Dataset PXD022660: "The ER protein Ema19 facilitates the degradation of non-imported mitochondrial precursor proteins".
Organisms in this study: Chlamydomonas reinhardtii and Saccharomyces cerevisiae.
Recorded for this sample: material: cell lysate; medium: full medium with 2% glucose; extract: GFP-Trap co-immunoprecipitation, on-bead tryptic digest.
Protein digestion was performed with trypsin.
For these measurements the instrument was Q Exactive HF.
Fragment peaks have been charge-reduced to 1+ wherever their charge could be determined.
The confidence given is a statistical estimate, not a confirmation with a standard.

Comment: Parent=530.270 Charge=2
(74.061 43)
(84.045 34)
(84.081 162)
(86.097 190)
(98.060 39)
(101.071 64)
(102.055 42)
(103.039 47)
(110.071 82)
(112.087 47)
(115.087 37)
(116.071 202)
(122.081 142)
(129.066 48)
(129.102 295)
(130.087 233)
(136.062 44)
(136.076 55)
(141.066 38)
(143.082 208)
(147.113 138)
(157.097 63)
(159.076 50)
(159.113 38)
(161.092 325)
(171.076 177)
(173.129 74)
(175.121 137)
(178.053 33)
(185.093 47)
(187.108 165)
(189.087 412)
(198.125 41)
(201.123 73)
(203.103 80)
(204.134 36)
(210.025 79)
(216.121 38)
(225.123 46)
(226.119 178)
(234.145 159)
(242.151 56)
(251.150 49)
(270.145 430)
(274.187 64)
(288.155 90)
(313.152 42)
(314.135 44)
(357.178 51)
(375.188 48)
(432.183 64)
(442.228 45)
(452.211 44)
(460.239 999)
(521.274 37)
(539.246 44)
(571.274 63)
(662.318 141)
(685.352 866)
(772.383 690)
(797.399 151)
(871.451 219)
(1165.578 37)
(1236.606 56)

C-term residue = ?
K, that is, lysine.

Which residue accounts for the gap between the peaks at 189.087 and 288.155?
The observed gap, 99.068, agrees with the residue mass of valine (V), 99.068.

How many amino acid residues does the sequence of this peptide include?
Its length is 10 residues.

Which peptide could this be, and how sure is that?
STVSPQPESK
ID confidence: 0.99

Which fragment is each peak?
immonium T: 74.061
immonium E-H2O: 84.045
immonium K-NH3: 84.081
immonium Q: 101.071
immonium E: 102.055
y1-H2O: 129.102
y1-NH3: 130.087
y1: 147.113
int(SP-CO): 157.097
int(VS-CO): 159.113
a2: 161.092
b2-H2O: 171.076
int(TV-CO): 173.129
int(SP): 185.093
int(VS): 187.108
b2: 189.087
int(PQ-CO): 198.125
int(TV): 201.123
int(PQ): 226.119
y2: 234.145
b3-H2O: 270.145
b3: 288.155
int(SPQ): 313.152
int(PES): 314.135
b4-H2O: 357.178
b4: 375.188
y4-H2O: 442.228
int(PQPE): 452.211
y4: 460.239
int(PQPES): 539.246
y5-NH3: 571.274
y6: 685.352
y7: 772.383
y8: 871.451

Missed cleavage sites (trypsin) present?
No missed sites.

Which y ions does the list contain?
y1, y2, y4, y6, y7 and y8.